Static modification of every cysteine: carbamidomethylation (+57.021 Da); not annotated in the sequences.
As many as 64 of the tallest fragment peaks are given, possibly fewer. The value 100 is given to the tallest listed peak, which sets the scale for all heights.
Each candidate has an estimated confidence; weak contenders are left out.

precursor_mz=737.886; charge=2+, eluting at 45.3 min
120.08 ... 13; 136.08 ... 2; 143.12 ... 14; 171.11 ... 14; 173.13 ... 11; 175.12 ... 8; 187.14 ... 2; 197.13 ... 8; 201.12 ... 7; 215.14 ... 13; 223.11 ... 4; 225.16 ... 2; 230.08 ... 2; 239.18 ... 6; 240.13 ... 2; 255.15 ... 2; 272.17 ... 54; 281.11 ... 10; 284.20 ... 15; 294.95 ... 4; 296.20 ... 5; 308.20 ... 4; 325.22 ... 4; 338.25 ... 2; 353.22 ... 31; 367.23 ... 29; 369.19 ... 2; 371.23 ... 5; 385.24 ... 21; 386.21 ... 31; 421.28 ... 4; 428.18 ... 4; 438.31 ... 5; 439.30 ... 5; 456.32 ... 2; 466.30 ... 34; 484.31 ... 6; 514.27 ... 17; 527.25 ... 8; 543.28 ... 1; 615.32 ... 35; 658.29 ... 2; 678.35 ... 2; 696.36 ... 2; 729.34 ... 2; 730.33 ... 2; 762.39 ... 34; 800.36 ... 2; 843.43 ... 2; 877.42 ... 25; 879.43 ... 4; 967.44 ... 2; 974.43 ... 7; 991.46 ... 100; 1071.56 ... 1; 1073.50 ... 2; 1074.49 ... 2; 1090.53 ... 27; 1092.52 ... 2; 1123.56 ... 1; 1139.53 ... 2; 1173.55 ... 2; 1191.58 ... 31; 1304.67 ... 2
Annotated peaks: Imm-F = 120.08, a2 = 143.12, b2 = 171.11, TV-CO internal = 173.13, y1 = 175.12, IT-CO internal = 187.14, IT-H2O internal = 197.13, TV internal = 201.12, IT internal = 215.14, ND internal = 230.08, y2-NH3 = 255.15, y2 = 272.17, b3 = 284.20, b4-H2O = 367.23, y3-NH3 = 369.19, b4 = 385.24, y3 = 386.21, a5 = 456.32, b5-H2O = 466.30, b5 = 484.31, y4 = 514.27, y5 = 615.32, b7-NH3 = 696.36, y6 = 762.39, y7 = 877.42, y8-NH3 = 974.43, y8 = 991.46, b10-H2O = 1071.56, y9-NH3 = 1073.50, y9 = 1090.53, y10 = 1191.58, y11 = 1304.67
Best match: GIITVNDFTQNPR - 0.50; or GLITVNDFTQNPR - 0.50
The I/L forms fit the peaks equally well.
Measured neutral mass: 1473.757 Da

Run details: The sample was obtained from Homo sapiens. Fragmentation = HCD.